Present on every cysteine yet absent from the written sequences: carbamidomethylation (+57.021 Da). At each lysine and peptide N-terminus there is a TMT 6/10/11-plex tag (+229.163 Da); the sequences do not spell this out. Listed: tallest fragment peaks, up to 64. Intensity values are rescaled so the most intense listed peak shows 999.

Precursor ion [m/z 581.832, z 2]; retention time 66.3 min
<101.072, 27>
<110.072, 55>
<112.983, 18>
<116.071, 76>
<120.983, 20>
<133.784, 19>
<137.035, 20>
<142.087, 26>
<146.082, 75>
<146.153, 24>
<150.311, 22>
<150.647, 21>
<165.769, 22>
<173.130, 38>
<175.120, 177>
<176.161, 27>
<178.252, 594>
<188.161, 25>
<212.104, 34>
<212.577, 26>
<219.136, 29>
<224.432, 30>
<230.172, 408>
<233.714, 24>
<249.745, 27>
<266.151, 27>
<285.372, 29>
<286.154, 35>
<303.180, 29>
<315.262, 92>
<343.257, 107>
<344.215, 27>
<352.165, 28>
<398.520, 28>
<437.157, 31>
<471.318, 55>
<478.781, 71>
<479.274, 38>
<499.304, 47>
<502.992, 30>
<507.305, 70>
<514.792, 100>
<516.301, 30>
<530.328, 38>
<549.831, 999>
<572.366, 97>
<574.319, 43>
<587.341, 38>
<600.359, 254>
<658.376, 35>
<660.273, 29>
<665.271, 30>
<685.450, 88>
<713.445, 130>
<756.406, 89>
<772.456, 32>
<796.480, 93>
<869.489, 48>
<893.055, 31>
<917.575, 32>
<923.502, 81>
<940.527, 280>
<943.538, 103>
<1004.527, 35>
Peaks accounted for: y1 175.120, y2 303.180, b1 343.257, b2 471.318, b3 600.359, b4 713.445, y2-NH3 286.154, y4-CH4SO 499.304, y6-CH4SO 756.406, b5-CH4SO 796.480, a1 315.262, a3 572.366, a4 685.450, precursor-CH4SO(2+) 549.831, imm(Q) 101.072, tag ion 230.172
Putative peptide: IQELM[Oxidation]QR
ID confidence: 98%
Elemental formula: C46[13C]4H88N13[15N]O15S | Theoretical neutral mass: 1161.6379 Da | Matched intensity: 51% | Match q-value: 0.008 | Protein match: succinate dehydrogenase (Dhaf_0744, B8FW22) | Precursor neutral mass: 1161.649 Da

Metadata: The sample was prepared from Desulfitobacterium hafniense DCB-2. Enzyme: trypsin. These are HCD spectra acquired on Orbitrap Fusion Lumos.